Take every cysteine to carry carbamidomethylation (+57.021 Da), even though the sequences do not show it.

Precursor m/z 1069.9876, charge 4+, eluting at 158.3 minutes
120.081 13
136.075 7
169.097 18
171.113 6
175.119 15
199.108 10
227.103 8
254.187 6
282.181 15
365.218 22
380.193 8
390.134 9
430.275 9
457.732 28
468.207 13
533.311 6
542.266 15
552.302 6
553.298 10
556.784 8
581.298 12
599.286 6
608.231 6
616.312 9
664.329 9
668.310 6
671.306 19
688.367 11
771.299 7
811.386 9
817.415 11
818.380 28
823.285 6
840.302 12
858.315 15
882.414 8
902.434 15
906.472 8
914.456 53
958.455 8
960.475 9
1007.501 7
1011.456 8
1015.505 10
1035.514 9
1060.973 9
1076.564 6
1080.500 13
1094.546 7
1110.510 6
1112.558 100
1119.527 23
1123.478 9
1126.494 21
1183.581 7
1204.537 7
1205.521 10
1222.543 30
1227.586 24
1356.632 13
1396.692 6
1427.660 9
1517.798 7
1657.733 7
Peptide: YSQDNYSPPAVPAIMEEFPSGPEITEAEDPTPEEEAALR
Confidence: 90%
PTMs: none | Calculated monoisotopic mass: 4275.9318 Da | Error: -2.5 ppm | Explained intensity: 71% | Backbone bonds with an ion: 17 of 38 | Observed mass: 4275.921 Da
Annotated peaks:
y1 +R: 175.119
y4 +AAL: 430.275
y6 +EE: 688.367
y7 +E: 817.415
y8 +P: 914.456
y8^2: 457.732
y9 +T: 1015.505
y10 +P: 1112.558
y10^2: 556.784
y11 +D: 1227.586
y12 +E: 1356.632
y13 +A: 1427.660
y15 +TE: 1657.733
y21^2: 1119.527
b5: 608.231
b6 +Y: 771.299
b7 +S: 858.315
b10 +PPA: 1123.478
b11 +V: 1222.543
y10-H2O: 1094.546
y21-H2O^2: 1110.510
b7-H2O: 840.302
b11-H2O: 1204.537
b11-NH3: 1205.521
int PA: 169.097
int AV: 171.113
int PT: 199.108
int PE: 227.103
int PAI: 282.181
int PPAV: 365.218
int MEE: 390.134
int PSGPE: 468.207
int PPAVPA: 533.311
int PAIME: 542.266
int PSGPEI: 581.298
int PAIMEE: 671.306
Imm-F: 120.081
Imm-Y: 136.075

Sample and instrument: The biological source of the sample is Dreissena rostriformis bugensis. Experimental condition: material: digestive gland. Proteins were proteolysed with trypsin. MS instrument: Q Exactive HF-X.